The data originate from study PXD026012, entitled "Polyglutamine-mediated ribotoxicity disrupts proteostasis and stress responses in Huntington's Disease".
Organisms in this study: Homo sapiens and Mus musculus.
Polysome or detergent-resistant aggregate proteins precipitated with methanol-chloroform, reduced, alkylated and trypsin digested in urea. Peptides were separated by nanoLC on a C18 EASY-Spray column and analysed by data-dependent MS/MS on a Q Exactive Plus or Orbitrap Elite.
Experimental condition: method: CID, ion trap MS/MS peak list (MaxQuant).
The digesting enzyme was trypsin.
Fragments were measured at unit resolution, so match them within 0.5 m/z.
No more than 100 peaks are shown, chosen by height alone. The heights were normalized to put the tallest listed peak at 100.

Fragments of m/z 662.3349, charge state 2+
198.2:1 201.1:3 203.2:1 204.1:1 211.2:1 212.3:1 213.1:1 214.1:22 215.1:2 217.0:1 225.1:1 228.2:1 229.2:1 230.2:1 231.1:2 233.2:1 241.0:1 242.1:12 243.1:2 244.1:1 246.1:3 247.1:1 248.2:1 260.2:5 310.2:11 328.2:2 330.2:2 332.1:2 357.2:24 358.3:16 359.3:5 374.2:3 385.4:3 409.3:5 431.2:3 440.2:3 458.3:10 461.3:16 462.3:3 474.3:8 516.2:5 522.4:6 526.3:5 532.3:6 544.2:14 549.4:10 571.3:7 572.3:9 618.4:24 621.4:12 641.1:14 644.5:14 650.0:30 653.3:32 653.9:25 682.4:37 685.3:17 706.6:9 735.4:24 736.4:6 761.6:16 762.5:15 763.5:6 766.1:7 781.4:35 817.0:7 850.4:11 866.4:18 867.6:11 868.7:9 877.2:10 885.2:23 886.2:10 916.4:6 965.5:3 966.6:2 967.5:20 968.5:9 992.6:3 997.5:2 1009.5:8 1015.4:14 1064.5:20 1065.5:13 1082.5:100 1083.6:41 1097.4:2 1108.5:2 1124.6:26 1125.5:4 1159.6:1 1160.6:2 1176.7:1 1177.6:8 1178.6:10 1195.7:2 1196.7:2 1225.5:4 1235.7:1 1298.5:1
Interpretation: [Carbamidomethyl]-ALDTMNFDVIK
Chance of being right: 75%
Alternative assignments: none found
Peaks accounted for: 214.1 a_2, 242.1 b_2, 260.2 y_2, 357.2 b_3, 440.2 b_4-H2O, 458.3 b_4, 474.3 y_4, 571.3 b_5-H2O, 621.4 y_5, 653.3 parent-H2O 2+, 685.3 b_6-H2O, 735.4 y_6, 736.4 y_6 iso1, 850.4 b_7, 866.4 y_7, 867.6 y_7 iso1, 965.5 b_8, 966.6 b_8 iso1, 967.5 y_8, 968.5 y_8 iso1, 1064.5 b_9, 1082.5 y_9, 1083.6 y_9 iso1, 1160.6 b_10-NH3, 1177.6 b_10, 1178.6 y_10-NH3